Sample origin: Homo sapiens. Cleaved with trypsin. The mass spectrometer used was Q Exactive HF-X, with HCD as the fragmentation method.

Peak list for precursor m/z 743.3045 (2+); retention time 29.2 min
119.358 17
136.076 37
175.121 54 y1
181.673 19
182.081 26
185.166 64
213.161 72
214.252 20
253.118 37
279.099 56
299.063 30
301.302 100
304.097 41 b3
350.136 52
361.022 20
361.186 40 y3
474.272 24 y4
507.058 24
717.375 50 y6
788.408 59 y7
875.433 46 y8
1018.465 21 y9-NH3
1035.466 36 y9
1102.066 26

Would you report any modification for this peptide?
Modified: yes (oxidation on M4 and carbamidomethylation on C5).

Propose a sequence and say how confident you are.
GMDM[Oxidation]C[Carbamidomethyl]SAGWLADR
Confidence: 98%

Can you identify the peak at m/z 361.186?
The peak at m/z 361.186 is assigned to y3, which represents the last 3 residues (ADR), charge 1+.

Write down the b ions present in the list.
b3.

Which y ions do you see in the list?
y1, y3, y4, y6, y7, y8 and y9.

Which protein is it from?
Aggrecan core protein (ACAN, P16112), residues 293 to 305.